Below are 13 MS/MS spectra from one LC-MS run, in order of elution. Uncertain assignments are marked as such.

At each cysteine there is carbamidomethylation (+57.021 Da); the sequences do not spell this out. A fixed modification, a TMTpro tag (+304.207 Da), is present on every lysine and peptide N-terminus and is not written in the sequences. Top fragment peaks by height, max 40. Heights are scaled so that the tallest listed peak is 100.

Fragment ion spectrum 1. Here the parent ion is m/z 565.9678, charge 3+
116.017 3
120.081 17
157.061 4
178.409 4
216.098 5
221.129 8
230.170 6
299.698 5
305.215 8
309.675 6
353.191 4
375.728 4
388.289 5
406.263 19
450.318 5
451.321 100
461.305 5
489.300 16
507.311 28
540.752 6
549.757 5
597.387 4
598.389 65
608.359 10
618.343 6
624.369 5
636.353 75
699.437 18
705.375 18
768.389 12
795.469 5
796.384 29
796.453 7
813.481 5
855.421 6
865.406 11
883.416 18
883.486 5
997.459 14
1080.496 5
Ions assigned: 120.081 imm(F), 216.098 int. NT, 299.698 y2^2+, 305.215 intact tag, 406.263 b1, 451.321 y1, 489.300 b2-H2O, 507.311 b2, 598.389 y2, 608.359 a3, 618.343 b3-H2O, 636.353 b3, 699.437 y3, 768.389 a4, 795.469 y4-H2O, 796.384 b4, 796.453 y4-NH3, 813.481 y4, 855.421 a5, 865.406 b5-H2O, 883.416 b5, 883.486 y5-NH3, 997.459 b6, 1080.496 b7-H2O
Candidates, best first:
* TTECSNTFK: secure
Monoisotopic mass: 1694.8795 Da
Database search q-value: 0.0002
Protein match: WD40 repeat-containing protein SMU1 (SMU1, Q2TAY7)
Protein's organism: Homo sapiens

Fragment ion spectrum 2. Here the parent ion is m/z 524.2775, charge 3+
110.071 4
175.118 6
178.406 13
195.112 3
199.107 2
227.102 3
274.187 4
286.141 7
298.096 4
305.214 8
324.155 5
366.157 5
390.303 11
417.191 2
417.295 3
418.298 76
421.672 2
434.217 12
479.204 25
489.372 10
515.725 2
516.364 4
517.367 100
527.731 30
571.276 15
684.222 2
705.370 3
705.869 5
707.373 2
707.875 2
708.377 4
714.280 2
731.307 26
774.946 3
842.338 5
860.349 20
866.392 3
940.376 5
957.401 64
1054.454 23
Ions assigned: 110.071 imm(H), 175.118 y1, 195.112 int. PP, 199.107 int. PE-CO, 227.102 int. PE, 274.187 y2, 286.141 y4^2+, 298.096 int. CH, 305.214 intact tag, 324.155 int. PPE, 366.157 y5^2+, 390.303 a1, 417.191 y3-NH3, 418.298 b1, 421.672 y6-H2O^2+, 434.217 y3, 479.204 y7^2+, 489.372 a2, 517.367 b2, 527.731 y8^2+, 571.276 y4, 684.222 int. PECHC, 714.280 y5-NH3, 731.307 y5, 842.338 y6-H2O, 860.349 y6, 940.376 y7-NH3, 957.401 y7, 1054.454 y8
Candidates, best first:
* LVPPECHCVR: secure
Monoisotopic mass: 1569.8080 Da
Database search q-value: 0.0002
Protein match: Calcium-transporting ATPase type 2C member 1 (ATP2C1, P98194)
Protein's organism: Homo sapiens

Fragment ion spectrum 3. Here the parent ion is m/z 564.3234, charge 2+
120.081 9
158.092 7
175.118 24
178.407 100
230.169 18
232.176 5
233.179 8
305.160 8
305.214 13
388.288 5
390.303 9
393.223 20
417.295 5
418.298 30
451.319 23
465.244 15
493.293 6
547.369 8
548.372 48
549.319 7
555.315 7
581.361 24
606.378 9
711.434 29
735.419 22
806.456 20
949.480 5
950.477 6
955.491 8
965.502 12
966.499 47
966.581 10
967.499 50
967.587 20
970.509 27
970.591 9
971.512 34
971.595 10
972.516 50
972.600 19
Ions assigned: 120.081 imm(F), 158.092 y1-NH3, 175.118 y1, 305.160 y2-NH3, 305.214 intact tag, 393.223 y3, 493.293 b2, 555.315 p-H2O^2+, 606.378 b3, 735.419 b4, 806.456 b5
Candidates, best first:
* STLEAFR: secure
Monoisotopic mass: 1126.6307 Da
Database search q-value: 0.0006
Protein match: Palmitoyltransferase ZDHHC2 (ZDHHC2, Q9UIJ5)
Protein's organism: Homo sapiens

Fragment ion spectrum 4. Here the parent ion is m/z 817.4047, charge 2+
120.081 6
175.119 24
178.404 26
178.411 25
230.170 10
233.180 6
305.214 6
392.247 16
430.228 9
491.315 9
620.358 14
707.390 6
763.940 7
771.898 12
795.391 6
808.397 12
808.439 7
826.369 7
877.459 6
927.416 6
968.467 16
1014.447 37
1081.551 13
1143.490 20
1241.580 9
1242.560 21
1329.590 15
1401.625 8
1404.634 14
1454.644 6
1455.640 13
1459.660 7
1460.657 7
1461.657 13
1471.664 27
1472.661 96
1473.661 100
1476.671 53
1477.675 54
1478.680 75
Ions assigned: 120.081 imm(F), 175.119 y1, 305.214 intact tag, 392.247 b1, 491.315 b2, 620.358 b3, 707.390 b4, 808.397 p-H2O^2+, 808.439 b5, 826.369 y6, 927.416 y7, 968.467 b6, 1014.447 y8, 1081.551 b7, 1143.490 y9, 1241.580 b8, 1242.560 y10
Candidates, best first:
* SVESTCLCFAR: secure
Monoisotopic mass: 1632.7925 Da
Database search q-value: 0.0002
Protein match: E3 ubiquitin-protein ligase TRIP12 (TRIP12, Q14669)
Protein's organism: Homo sapiens

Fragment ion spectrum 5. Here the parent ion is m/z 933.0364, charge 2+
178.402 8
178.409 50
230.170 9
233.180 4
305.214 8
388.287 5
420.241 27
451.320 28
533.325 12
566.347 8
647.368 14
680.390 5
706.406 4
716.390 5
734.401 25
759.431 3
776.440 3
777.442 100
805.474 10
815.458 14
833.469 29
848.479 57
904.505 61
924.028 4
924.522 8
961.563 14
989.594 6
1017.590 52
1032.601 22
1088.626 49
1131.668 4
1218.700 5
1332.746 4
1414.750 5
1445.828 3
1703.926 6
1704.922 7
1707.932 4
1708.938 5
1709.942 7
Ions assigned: 305.214 intact tag, 420.241 b1, 451.320 y1, 533.325 b2, 566.347 y2, 647.368 b3, 680.390 y3, 706.406 a4, 716.390 b4-H2O, 734.401 b4, 759.431 y4-H2O, 777.442 y4, 805.474 a5, 815.458 b5-H2O, 833.469 b5, 848.479 y5, 904.505 b6, 924.028 p-H2O^2+, 924.522 p-NH3^2+, 961.563 y6, 989.594 a7, 1017.590 b7, 1032.601 y7, 1088.626 b8, 1131.668 y8, 1218.700 y9, 1332.746 y10, 1414.750 b11, 1445.828 y11
Candidates, best first:
* DINSVAIAPNDK: secure
Monoisotopic mass: 1864.0551 Da
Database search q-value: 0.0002
Protein match: Transducin beta-like protein 3 (TBL3, Q12788)
Protein's organism: Homo sapiens

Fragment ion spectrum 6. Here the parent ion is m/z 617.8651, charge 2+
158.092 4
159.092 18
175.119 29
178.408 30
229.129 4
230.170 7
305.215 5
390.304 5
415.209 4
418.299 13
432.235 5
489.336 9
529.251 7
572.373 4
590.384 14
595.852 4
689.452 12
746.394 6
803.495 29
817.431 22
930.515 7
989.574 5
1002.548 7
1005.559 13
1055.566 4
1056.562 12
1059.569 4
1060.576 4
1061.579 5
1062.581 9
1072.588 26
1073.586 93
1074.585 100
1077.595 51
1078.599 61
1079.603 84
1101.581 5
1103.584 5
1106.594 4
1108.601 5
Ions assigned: 158.092 y1-NH3, 159.092 imm(W), 175.119 y1, 229.129 y2-NH3, 305.215 intact tag, 390.304 a1, 415.209 y3-NH3, 418.299 b1, 432.235 y3, 489.336 b2, 529.251 y4-NH3, 572.373 b3-H2O, 590.384 b3, 689.452 b4, 746.394 y6, 803.495 b5, 817.431 y7, 989.574 b6
Candidates, best first:
* LATVNWAR: secure
Monoisotopic mass: 1233.7154 Da
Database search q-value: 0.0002
Protein match: Zinc finger protein-like 1 (ZFPL1, O95159)
Protein's organism: Homo sapiens

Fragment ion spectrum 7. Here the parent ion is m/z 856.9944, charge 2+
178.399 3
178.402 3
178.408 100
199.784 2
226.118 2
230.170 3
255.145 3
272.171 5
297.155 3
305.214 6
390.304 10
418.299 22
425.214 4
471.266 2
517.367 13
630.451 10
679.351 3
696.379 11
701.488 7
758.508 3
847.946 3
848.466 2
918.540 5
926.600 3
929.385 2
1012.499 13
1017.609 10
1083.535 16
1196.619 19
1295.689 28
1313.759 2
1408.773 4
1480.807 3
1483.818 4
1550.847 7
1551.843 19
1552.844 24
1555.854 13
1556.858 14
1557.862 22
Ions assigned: 226.118 int. PQ, 255.145 y2-NH3, 272.171 y2, 297.155 int. PQA, 305.214 intact tag, 390.304 a1, 418.299 b1, 425.214 int. PQAQ, 471.266 y4, 517.367 b2, 630.451 b3, 679.351 y6-NH3, 696.379 y6, 701.488 b4, 758.508 b5, 918.540 b6, 1012.499 y9, 1017.609 b7, 1083.535 y10, 1196.619 y11, 1295.689 y12, 1313.759 b10
Candidates, best first:
* IVLAGCVPQAQPR: secure
Monoisotopic mass: 1711.9728 Da
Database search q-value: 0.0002
Protein match: Threonylcarbamoyladenosine tRNA methylthiotransferase (CDKAL1, Q5VV42)
Protein's organism: Homo sapiens

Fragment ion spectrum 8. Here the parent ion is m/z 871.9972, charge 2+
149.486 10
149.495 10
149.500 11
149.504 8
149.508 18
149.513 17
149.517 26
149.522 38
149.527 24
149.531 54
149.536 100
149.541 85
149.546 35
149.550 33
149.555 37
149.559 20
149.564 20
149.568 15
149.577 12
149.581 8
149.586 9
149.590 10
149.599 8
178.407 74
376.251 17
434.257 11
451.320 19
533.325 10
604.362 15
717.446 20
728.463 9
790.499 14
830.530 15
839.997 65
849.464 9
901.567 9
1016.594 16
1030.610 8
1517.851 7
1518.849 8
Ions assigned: 434.257 b1, 451.320 y1, 533.325 b2, 604.362 b3, 717.446 b4, 830.530 b5, 839.997 p-CH4SO^2+, 849.464 y5-CH4SO, 901.567 b6, 1030.610 b7
Candidates, best first:
* EVALLAEM(ox)DK: probable
Monoisotopic mass: 1741.9781 Da
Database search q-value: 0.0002
Protein match: Spermatogenesis-associated serine-rich protein 2 (SPATS2, Q86XZ4)
Protein's organism: Homo sapiens

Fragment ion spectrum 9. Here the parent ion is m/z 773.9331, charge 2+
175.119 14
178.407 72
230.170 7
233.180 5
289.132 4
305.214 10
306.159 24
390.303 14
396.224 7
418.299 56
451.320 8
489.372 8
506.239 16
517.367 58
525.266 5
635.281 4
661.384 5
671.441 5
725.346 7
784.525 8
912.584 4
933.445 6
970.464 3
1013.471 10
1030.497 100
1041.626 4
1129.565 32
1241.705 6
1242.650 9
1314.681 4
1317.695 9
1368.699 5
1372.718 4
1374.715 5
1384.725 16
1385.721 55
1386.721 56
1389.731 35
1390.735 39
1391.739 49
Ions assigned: 175.119 y1, 289.132 y2-NH3, 305.214 intact tag, 306.159 y2, 390.303 a1, 396.224 int. PGLQ, 418.299 b1, 489.372 a2, 506.239 y4, 517.367 b2, 525.266 int. PGLQE, 635.281 y5, 671.441 b4, 784.525 b5, 912.584 b6, 933.445 y8, 1013.471 y9-NH3, 1030.497 y9, 1041.626 b7, 1129.565 y10, 1241.705 b9
Candidates, best first:
* LVPGLQEAEMR: secure
Monoisotopic mass: 1545.8510 Da
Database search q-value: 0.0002
Protein match: Polycomb group RING finger protein 3 (PCGF3, Q3KNV8)
Protein's organism: Homo sapiens

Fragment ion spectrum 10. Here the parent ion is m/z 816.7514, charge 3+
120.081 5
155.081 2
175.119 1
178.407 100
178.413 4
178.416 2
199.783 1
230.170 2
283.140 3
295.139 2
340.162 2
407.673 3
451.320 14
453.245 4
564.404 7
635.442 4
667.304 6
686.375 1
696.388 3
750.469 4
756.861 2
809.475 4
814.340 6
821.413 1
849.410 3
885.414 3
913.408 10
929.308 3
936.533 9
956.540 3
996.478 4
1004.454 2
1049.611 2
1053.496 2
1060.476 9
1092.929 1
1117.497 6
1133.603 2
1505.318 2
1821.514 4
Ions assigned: 120.081 imm(F), 283.140 int. PAN, 340.162 int. GPAN, 451.320 y1, 453.245 int. PANLG, 564.404 y2, 635.442 y3, 667.304 b3, 686.375 y11-NH3^2+, 750.469 y4, 814.340 b4, 849.410 b5-CH4SO, 885.414 a5, 913.408 b5, 936.533 y6, 996.478 b6-CH4SO, 1049.611 y7, 1053.496 b7-CH4SO, 1060.476 b6, 1117.497 b7
Candidates, best first:
* SCDM(ox)VFGPANLGEDAIK: secure
Monoisotopic mass: 2447.2322 Da
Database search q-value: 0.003
Protein match: Transient receptor potential cation channel subfamily M member 7 (TRPM7, Q96QT4)
Protein's organism: Homo sapiens

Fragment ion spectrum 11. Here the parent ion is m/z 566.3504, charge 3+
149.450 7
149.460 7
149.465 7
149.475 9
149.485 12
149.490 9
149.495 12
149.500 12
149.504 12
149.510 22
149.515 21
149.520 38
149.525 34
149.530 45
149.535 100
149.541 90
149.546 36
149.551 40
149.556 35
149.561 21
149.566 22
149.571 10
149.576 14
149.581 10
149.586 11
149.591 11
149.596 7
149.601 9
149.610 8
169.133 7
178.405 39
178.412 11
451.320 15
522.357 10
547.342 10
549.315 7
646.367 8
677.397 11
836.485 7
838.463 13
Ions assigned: 451.320 y1, 677.397 b3
Candidates, best first:
* VLCILPVM(ox)K: uncertain
* RSRSGDVLAK: outside chance
The evidence is split between these peptides.

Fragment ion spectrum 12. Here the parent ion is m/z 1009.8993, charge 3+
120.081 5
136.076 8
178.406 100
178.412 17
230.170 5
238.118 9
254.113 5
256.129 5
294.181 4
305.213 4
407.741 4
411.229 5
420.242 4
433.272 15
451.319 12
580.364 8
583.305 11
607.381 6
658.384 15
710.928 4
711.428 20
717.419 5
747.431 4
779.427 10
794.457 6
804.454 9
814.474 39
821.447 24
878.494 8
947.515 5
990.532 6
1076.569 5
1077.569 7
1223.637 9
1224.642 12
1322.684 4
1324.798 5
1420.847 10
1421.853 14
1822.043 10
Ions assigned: 120.081 imm(F), 136.076 imm(Y), 238.118 int. PSA-H2O, 256.129 int. PSA, 294.181 int. PPV, 305.213 intact tag, 407.741 y4^2+, 433.272 b2, 451.319 y1, 580.364 y2, 607.381 int. PPVSLL, 658.384 b4, 710.928 y10^2+, 717.419 y3, 814.474 y4, 821.447 b5, 1076.569 b8, 1223.637 b9, 1224.642 b9 iso1, 1420.847 y10, 1421.853 y10 iso1
Candidates, best first:
* GAPQYPSAFPSSLPPVSLLPHEK: probable
Monoisotopic mass: 3026.6726 Da
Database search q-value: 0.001
Protein match: Histone acetyltransferase KAT6B (KAT6B, Q8WYB5)
Protein's organism: Homo sapiens

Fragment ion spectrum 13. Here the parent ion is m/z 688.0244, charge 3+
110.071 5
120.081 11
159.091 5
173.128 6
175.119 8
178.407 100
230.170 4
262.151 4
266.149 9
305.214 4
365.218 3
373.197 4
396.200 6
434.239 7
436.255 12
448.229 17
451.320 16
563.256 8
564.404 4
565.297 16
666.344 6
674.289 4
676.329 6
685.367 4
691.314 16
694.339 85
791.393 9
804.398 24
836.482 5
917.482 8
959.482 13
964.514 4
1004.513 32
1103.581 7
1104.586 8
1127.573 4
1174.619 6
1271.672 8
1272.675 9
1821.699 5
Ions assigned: 159.091 imm(W), 175.119 y1, 262.151 y2, 266.149 int. PPA, 305.214 intact tag, 365.218 int. PPAV, 436.255 b1, 448.229 y3, 563.256 y4, 565.297 b2, 666.344 a3, 674.289 y5-NH3, 676.329 b3-H2O, 691.314 y5, 694.339 b3, 791.393 b4, 804.398 y6, 917.482 y7, 959.482 b6, 1004.513 y8, 1103.581 y9, 1104.586 y9 iso1, 1127.573 b8-H2O, 1174.619 y10, 1271.672 y11, 1272.675 y11 iso1
Candidates, best first:
* MEEPPAVSLLQDWSR: secure
Monoisotopic mass: 2061.0526 Da
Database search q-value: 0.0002
Protein match: Spindlin interactor and repressor of chromatin-binding protein (SPINDOC, Q9BUA3)
Protein's organism: Homo sapiens

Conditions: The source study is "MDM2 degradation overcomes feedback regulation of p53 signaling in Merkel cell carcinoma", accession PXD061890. Species sampled: Homo sapiens. Peptides were produced with trypsin as the protease. Spectra from Orbitrap Fusion Lumos, fragmentation method HCD.